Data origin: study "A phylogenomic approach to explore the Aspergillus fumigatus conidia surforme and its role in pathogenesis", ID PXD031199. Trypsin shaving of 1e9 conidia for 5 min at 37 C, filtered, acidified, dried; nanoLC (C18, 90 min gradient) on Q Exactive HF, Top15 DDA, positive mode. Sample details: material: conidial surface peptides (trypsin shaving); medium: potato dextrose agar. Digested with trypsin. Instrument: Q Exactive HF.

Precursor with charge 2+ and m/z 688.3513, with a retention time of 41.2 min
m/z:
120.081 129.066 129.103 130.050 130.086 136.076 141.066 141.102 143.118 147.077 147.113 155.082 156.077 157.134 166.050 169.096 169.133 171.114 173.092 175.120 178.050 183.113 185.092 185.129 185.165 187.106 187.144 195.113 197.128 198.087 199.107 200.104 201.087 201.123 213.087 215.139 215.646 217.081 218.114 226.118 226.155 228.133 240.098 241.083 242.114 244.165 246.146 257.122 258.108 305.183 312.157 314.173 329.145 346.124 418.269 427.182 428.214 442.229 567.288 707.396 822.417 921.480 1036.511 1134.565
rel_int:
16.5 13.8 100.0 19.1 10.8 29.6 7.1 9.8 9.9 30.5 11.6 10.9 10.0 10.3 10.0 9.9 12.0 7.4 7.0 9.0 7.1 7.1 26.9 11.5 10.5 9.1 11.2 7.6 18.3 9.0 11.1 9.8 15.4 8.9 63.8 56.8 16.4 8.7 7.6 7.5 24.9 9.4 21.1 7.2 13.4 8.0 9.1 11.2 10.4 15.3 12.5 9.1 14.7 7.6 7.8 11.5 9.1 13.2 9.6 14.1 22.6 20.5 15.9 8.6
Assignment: EIPDVDTSTIGTK
Confidence: 99%
Other contenders: none in contention
Modifications: none | Molecular formula: C58H98N14O24 | Monoisotopic mass: 1374.6878 Da | Precursor mass error: +0.2 ppm | Bond coverage: 8 of 12 | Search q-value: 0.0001 | Neutral mass: 1374.688 Da | Peptide ends: one end was not made by the enzyme
Matched peaks: 129.103 [y1-H2O], 215.139 [a2], 822.417 [y8], 921.480 [y9], 1036.511 [y10], 305.183 [y3], 707.396 [y7], 147.113 [y1], 130.086 [y1-NH3], 567.288 [y11^2], 418.269 [y4]